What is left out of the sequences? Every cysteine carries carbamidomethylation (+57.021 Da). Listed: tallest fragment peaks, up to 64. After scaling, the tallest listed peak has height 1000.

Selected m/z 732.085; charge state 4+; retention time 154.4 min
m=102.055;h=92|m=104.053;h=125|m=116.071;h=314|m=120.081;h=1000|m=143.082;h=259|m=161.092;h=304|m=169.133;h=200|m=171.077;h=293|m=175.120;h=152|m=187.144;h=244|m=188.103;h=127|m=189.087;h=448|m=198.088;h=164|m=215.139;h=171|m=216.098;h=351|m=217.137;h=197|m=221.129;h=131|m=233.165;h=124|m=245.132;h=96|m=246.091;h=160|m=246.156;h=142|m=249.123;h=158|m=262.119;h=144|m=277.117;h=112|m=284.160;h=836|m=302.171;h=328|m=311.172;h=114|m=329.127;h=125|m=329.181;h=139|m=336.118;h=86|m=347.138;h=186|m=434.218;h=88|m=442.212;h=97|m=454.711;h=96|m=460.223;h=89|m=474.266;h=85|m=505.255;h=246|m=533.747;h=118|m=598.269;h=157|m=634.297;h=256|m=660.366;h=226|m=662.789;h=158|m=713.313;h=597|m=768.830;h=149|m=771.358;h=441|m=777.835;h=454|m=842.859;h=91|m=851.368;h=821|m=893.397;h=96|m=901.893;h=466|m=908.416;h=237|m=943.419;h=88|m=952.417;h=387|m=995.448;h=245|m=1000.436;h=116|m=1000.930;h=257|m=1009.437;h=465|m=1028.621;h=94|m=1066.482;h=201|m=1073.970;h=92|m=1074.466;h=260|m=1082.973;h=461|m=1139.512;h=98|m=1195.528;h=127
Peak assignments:
175.120 → y1
434.218 → y3
505.255 → y4
634.297 → y5
771.358 → y6
908.416 → y7
454.711 → y7^2+
995.448 → y8
1066.482 → y9
533.747 → y9^2+
1195.528 → y10
598.269 → y10^2+
662.789 → y11^2+
713.313 → y12^2+
777.835 → y13^2+
851.368 → y14^2+
901.893 → y15^2+
952.417 → y16^2+
1009.437 → y17^2+
1082.973 → y18^2+
1139.512 → y19^2+
189.087 → b2
302.171 → b3
768.830 → y13-18^2+
842.859 → y14-17^2+
943.419 → y16-18^2+
1000.436 → y17-18^2+
1000.930 → y17-17^2+
1073.970 → y18-18^2+
1074.466 → y18-17^2+
171.077 → b2-18
284.160 → b3-18
161.092 → a2
187.144 → int. TL-28
188.103 → int. NT-28
198.088 → int. NT-18
215.139 → int. TL
216.098 → int. NT
217.137 → int. LM-28
221.129 → int. TF-28
245.132 → int. LM
246.091 → int. MN
249.123 → int. TF
262.119 → int. FN
277.117 → int. FE
311.172 → int. NTL-18
329.127 → int. MNT-18
329.181 → int. NTL
347.138 → int. MNT
460.223 → int. TLMN
102.055 → immonium E
104.053 → immonium M
120.081 → immonium F
Sequence: STLMNTLFNTTFETEEASHHEACVR, 99%
Intensity explained: 89%
Measured neutral mass: 2924.311 Da

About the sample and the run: Sample organism: Homo sapiens. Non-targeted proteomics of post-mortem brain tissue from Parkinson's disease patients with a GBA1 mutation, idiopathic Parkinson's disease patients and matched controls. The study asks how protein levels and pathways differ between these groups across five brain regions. Conditions of this sample: material: brain tissue; clinical group: idiopathic Parkinson's disease. Proteins were proteolysed with trypsin. Fragmentation: HCD; instrument: Q Exactive HF.